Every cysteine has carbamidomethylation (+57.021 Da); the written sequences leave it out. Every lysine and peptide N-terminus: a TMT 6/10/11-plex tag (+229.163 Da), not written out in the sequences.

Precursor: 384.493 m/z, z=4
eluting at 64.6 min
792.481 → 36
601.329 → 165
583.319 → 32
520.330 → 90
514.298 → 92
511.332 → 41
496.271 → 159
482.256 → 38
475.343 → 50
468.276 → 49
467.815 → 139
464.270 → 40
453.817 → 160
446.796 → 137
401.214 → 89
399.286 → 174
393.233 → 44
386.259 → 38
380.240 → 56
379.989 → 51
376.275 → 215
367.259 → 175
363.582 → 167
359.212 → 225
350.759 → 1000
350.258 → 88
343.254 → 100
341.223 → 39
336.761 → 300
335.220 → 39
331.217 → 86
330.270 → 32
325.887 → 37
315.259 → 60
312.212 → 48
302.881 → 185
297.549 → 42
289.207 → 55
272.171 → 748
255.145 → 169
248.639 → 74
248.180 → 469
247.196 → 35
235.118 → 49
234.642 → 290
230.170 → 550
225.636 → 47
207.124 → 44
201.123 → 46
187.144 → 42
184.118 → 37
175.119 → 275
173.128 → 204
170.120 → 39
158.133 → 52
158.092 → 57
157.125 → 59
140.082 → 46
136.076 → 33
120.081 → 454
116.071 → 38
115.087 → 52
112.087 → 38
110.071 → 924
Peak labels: 175.12 is y(1) +R; 272.17 is y(2) +P; 401.21 is y(3) +E; 514.30 is y(4) +L; 601.33 is y(5) +S; 343.25 is b(1) +L; 350.76 is b(2)²⁺ +K; 399.29 is b(3)²⁺ +P; 467.82 is b(4)²⁺ +H; 312.21 is b(4)³⁺; 511.33 is b(5)²⁺ +S; 341.22 is b(5)³⁺; 158.09 is y(1)-NH3; 255.15 is y(2)-NH3; 583.32 is y(5)-H2O; 315.26 is a(1); 379.99 is precursor-H2O⁴⁺; 173.13 is internal SL-CO; 201.12 is internal SL; 207.12 is internal PH-CO; 235.12 is internal PH; 110.07 is Imm-H; 112.09 is Imm-R-NH3; 230.17 is whole tag; 380.24 is precursor-H2O⁴⁺ M+1
Proposed peptide: LKPHSLEPR
Probability correct: 99%
Modified residues: only the fixed ones | Monoisotopic mass: 1533.9397 Da | Bond coverage: 8 of 8 | From protein: RING finger protein unkempt homolog (Unk, Q8BL48) | Protein positions: 438-446 | Observed mass: 1533.943 Da

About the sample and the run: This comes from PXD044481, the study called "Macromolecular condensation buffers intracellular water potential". Origin (species): Mus musculus. Sample conditions: material: primary lung fibroblasts; tmt channels: control, hypoosmotic, hyperosmotic, low temperature, high temperature (duplicates) mixed in one run. The digest was prepared with trypsin. Peptides were fragmented with HCD and the spectra were recorded on Q Exactive.